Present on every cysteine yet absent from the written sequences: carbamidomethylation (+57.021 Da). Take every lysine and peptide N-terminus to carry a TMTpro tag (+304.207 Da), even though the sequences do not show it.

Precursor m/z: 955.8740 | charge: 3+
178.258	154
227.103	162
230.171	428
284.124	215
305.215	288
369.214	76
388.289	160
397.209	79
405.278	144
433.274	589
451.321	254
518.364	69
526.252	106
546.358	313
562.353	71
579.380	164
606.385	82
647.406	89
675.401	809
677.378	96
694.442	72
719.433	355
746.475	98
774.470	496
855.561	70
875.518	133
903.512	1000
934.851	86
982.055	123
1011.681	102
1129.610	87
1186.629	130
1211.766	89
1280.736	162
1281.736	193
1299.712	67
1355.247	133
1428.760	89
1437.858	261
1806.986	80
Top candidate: QLEVEPEGLEPEAEKQK (prob. 99%)
PTMs: only the fixed ones
Elemental formula: C108[13C]21H212N24[15N]6O41
Calculated monoisotopic mass: 2864.5953 Da
Cleavages seen: 13 of 16
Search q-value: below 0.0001
Protein match: Lon protease homolog, mitochondrial (Lonp1, Q8CGK3)
Organism: Mus musculus
Observed mass: 2864.600 Da
Annotated peaks: 903.51 b5 | 675.40 b3 | 433.27 b1 | 774.47 b4 | 719.43 y7^2+ | 546.36 b2 | 305.22 intact tag | 1437.86 y7 | 451.32 y1 | 284.12 int. PEG | 579.38 y2 | 227.10 int. EP | 405.28 a1 | 875.52 a5 | 1186.63 b8 | 982.06 y12^2+ | 526.25 int. PEGLE | 1011.68 y3 | 746.48 a4 | 647.41 a3 | 1211.77 y5 | 1428.76 b10 | 1129.61 b7 | 606.39 y5^2+ | 397.21 int. PEGL | 562.35 y2-NH3 | 518.36 a2 | 1299.71 b9

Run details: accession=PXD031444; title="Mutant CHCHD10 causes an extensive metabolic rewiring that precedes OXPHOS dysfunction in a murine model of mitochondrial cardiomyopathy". The material is from Mus musculus. Experimental condition: material: heart. Digestion protease: trypsin. How were the spectra acquired? On Orbitrap Fusion Lumos, using HCD.